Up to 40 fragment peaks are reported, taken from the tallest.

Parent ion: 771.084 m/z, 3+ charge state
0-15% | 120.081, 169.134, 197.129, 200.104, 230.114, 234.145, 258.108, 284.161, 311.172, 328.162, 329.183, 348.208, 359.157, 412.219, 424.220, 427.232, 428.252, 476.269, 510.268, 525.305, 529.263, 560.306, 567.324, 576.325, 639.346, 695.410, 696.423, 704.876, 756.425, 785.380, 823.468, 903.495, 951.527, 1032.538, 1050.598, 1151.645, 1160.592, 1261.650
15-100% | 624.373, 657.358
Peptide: PVSQLVAQQVTQQ(deam)FVPPTQSK
Probability: 0.95
Runners-up: none
Molecular formula: C103H167N27O33 | Calculated mass: 2310.2220 Da | Matched intensity: 88% | Protein match: YY1-associated factor 2 (YAF2, Q8IY57) | Residues: 55-75 | Precursor neutral mass: 2310.230 Da | Residues the ladder does not order: P1-V2, P17-Q19, S20-K21
Fragment assignments: 120.081 imm. F, 169.134 a2, 197.129 b2, 200.104 int AQ, 230.114 int TQ, 234.145 y2, 258.108 int QQ(deam), 284.161 b3, 328.162 int AQQ, 329.183 y6++, 359.157 int TQQ(deam), 412.219 b4, 424.220 int PPTQ, 427.232 int VAQQ, 428.252 int VSQL, 525.305 b5, 560.306 y5, 624.373 b6, 639.346 y6-H2O, 657.358 y6, 695.410 b7, 756.425 y7, 823.468 b8, 903.495 y8, 951.527 b9, 1032.538 y9, 1050.598 b10, 1151.645 b11, 1160.592 y10, 1261.650 y11

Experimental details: The sample comes from Homo sapiens. The protease used was trypsin. Fragmentation mode: HCD.